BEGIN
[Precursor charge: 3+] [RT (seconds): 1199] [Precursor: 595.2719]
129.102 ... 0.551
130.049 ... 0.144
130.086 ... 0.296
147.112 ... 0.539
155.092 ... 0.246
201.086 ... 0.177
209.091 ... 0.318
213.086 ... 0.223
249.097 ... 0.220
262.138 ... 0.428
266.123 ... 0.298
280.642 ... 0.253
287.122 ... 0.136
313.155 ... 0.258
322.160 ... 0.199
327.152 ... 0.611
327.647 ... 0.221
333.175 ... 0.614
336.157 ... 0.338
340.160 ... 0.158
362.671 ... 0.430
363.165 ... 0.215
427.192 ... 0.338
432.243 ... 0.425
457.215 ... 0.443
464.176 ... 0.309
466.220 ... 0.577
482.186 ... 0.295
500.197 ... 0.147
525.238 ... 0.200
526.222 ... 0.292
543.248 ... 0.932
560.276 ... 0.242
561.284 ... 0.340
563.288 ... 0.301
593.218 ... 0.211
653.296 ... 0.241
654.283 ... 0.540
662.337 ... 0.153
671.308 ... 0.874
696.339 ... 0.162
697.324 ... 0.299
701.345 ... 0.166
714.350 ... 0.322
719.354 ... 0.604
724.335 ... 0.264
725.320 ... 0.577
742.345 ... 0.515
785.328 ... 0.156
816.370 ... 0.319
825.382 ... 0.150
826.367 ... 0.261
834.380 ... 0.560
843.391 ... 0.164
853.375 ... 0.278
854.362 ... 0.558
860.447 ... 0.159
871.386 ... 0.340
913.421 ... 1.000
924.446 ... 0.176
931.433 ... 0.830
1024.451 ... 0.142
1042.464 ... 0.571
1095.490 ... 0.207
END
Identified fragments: 913.421 is y9, 543.248 is b4, 671.308 is b5, 333.175 is y3, 327.152 is b5-H2O++, 719.354 is y7, 725.320 is b6-NH3, 1042.464 is y10, 854.362 is b7-NH3, 129.102 is y1-H2O, 654.283 is b5-NH3, 147.112 is y1, 742.345 is b6, 457.215 is y9++, 362.671 is b6-H2O++, 262.138 is y2, 432.243 is y4, 561.284 is y5, 871.386 is b7, 427.192 is b7-H2O++, 336.157 is b5++, 714.350 is a6, 816.370 is y8, 130.086 is y1-NH3, 482.186 is internal PD(-h2o)GTE, 526.222 is b4-NH3, 853.375 is b7-H2O, 724.335 is b6-H2O, 653.296 is b5-H2O, 327.647 is b5-NH3++, 363.165 is b6-NH3++, 1095.490 is y11-H2O, 525.238 is b4-H2O, 201.086 is internal AE, 701.345 is y7-H2O, 843.391 is a7, 662.337 is y6, 1024.451 is y10-H2O
Proposed sequence: QREEQAEPD(-h2o)GTEVADK, moderate, 70%; alternatively QREEQAE(-h2o)PDGTEVADK, very weak, 15%
Measured neutral mass: 1782.794 Da

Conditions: The biological material was derived from Mus musculus. Conditions of this sample: strain: C57BL/6J; material: quadriceps muscle; extract: multiplexed kinase inhibitor bead enrichment. Protease: trypsin. How were the spectra acquired? On Q Exactive HF, using HCD.